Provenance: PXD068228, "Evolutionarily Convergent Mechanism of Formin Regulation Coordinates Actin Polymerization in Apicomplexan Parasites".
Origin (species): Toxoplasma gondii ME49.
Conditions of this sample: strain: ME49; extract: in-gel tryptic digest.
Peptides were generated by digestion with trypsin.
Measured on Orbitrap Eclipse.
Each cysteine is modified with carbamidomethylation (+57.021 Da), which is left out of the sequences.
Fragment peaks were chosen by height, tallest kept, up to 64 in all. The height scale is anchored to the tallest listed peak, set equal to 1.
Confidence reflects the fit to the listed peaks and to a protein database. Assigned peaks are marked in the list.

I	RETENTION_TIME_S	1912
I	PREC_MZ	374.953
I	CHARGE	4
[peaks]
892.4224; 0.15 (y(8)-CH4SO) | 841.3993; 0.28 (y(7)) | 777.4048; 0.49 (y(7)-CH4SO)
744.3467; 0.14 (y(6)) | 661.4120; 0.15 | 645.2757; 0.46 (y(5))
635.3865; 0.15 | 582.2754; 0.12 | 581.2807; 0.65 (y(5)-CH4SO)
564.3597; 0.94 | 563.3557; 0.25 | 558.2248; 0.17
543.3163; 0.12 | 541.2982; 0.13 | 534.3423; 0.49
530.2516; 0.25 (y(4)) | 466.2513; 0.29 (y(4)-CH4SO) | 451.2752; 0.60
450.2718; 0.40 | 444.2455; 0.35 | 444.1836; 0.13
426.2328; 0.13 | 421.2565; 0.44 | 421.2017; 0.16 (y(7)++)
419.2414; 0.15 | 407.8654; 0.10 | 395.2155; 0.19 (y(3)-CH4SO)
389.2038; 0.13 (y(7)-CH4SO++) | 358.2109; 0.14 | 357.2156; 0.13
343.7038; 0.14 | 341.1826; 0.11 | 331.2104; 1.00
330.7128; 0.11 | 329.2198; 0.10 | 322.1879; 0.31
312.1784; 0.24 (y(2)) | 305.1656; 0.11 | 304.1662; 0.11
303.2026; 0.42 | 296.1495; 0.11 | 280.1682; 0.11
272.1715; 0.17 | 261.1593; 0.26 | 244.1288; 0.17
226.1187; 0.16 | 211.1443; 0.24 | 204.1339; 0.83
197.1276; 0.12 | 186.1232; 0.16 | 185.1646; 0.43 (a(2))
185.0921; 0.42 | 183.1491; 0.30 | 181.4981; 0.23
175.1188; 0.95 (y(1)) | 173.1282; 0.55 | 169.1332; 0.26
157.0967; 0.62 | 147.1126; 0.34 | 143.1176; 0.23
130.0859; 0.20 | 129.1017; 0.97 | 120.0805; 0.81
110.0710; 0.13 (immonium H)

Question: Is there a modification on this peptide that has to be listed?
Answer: Yes, the peptide has oxidation on M11.

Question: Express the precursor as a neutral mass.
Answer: 1495.783 Da. Working: subtract the proton mass 1.00728 from the m/z, then multiply by 4.

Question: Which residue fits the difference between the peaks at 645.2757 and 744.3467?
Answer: A difference of 99.0710 is observed; it matches valine (V), residue mass 99.0684.

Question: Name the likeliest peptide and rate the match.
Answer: IVSLKDPVDAM[+15.9949]HR
Probability: 99%

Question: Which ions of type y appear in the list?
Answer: y1, y2, y4, y5, y6 and y7.